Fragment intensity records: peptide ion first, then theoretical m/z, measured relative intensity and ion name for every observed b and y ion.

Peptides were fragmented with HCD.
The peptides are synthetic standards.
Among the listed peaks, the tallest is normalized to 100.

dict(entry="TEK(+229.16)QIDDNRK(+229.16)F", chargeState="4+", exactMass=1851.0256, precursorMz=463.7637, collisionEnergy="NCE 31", peak_list=[(166.086, 20.0, "y1"), (231.098, 22.0, "b2"), (294.681, 13.0, "b3++"), (358.711, 5.0, "b4++"), (397.248, 80.0, "y4++"), (454.761, 45.0, "y5++"), (512.275, 90.0, "y6++"), (523.344, 10.0, "y2"), (541.319, 100.0, "y9+++"), (568.817, 75.0, "y7++"), (584.333, 22.0, "y10+++"), (588.355, 29.0, "b3"), (632.846, 44.0, "y8++"), (716.414, 9.0, "b4")])

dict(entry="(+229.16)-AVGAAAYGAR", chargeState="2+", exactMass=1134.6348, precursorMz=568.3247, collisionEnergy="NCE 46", peak_list=[(175.119, 91.0, "y1"), (246.156, 8.0, "y2"), (301.207, 66.0, "b1"), (303.178, 12.0, "y3"), (400.276, 24.0, "b2"), (457.297, 36.0, "b3"), (466.241, 12.0, "y4"), (528.334, 78.0, "b4"), (537.278, 9.0, "y5"), (599.371, 100.0, "b5"), (608.315, 8.0, "y6"), (670.409, 59.0, "b6"), (679.352, 6.0, "y7"), (736.374, 25.0, "y8"), (833.472, 5.0, "b7"), (835.442, 15.0, "y9"), (890.493, 5.0, "b8")])

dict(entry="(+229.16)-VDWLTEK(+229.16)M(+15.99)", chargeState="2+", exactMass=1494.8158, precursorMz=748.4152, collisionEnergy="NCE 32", peak_list=[(166.053, 1.0, "y1"), (329.239, 31.0, "b1"), (444.266, 100.0, "b2"), (523.311, 10.0, "y2"), (630.345, 25.0, "b3"), (665.892, 43.0, "b7++"), (743.429, 33.0, "b4"), (753.401, 15.0, "y4"), (844.477, 11.0, "b5"), (866.485, 7.0, "y5"), (973.519, 19.0, "b6"), (1052.565, 17.0, "y6"), (1167.592, 11.0, "y7")])

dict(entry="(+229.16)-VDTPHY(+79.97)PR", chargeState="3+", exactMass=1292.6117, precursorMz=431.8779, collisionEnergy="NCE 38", peak_list=[(175.119, 36.0, "y1"), (272.172, 63.0, "y2"), (326.634, 32.0, "y4++"), (329.239, 19.0, "b1"), (375.160, 21.0, "y5++"), (390.216, 7.0, "b5++"), (444.266, 100.0, "b2"), (511.731, 2.0, "b6++"), (515.201, 45.0, "y3"), (545.313, 73.0, "b3"), (642.366, 2.0, "b4"), (652.260, 47.0, "y4"), (749.313, 13.0, "y5"), (779.425, 2.0, "b5")])

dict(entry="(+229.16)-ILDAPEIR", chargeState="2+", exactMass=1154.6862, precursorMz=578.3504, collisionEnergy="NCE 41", peak_list=[(175.119, 60.0, "y1"), (288.203, 85.0, "y2"), (343.254, 34.0, "b1"), (417.246, 2.0, "y3"), (456.338, 15.0, "b2"), (514.298, 12.0, "y4"), (571.365, 90.0, "b3"), (585.336, 100.0, "y5"), (642.402, 47.0, "b4"), (700.362, 6.0, "y6"), (739.455, 5.0, "b5"), (813.446, 10.0, "y7"), (868.498, 19.0, "b6")])

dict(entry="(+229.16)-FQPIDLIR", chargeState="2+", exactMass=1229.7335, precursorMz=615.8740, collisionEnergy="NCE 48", peak_list=[(175.119, 91.0, "y1"), (288.203, 11.0, "y2"), (377.239, 59.0, "b1"), (401.287, 76.0, "y3"), (505.297, 100.0, "b2"), (516.314, 5.0, "y4"), (602.350, 5.0, "b3"), (715.434, 4.0, "b4"), (726.451, 18.0, "y6"), (830.461, 49.0, "b5"), (854.509, 3.0, "y7"), (943.545, 2.0, "b6")])

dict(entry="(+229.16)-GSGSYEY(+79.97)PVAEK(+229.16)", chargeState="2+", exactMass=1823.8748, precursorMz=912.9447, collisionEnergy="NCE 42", peak_list=[(287.192, 31.0, "b1"), (374.224, 28.0, "b2"), (376.276, 82.0, "y1"), (431.245, 26.0, "b3"), (505.318, 40.0, "y2"), (518.277, 56.0, "b4"), (576.355, 56.0, "y3"), (675.424, 7.0, "y4"), (681.341, 37.0, "b5"), (772.477, 60.0, "y5"), (810.383, 100.0, "b6"), (1015.506, 3.0, "y6"), (1053.413, 22.0, "b7"), (1150.466, 3.0, "b8"), (1249.534, 5.0, "b9"), (1320.571, 2.0, "b10"), (1449.614, 2.0, "b11")])

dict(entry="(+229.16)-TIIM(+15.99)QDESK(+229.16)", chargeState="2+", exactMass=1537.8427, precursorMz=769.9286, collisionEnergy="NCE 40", peak_list=[(331.218, 100.0, "b1"), (376.276, 30.0, "y1"), (444.302, 74.0, "b2"), (463.308, 32.0, "y2"), (557.386, 39.0, "b3"), (592.350, 35.0, "y3"), (707.377, 14.0, "y4"), (835.436, 9.0, "y5")])

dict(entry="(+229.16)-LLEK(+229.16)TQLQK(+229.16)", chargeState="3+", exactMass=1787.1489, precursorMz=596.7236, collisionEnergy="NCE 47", peak_list=[(343.254, 100.0, "b1"), (376.276, 62.0, "y1"), (456.338, 37.0, "b2"), (471.823, 9.0, "b4++"), (504.334, 37.0, "y2"), (522.347, 9.0, "b5++"), (585.381, 34.0, "b3"), (586.376, 24.0, "b6++"), (602.395, 20.0, "y6++"), (617.418, 21.0, "y3"), (642.918, 3.0, "b7++"), (666.916, 3.0, "y7++"), (706.948, 3.0, "b8++"), (723.458, 4.0, "y8++"), (745.477, 13.0, "y4"), (846.525, 15.0, "y5"), (1043.687, 1.0, "b5"), (1171.745, 2.0, "b6")])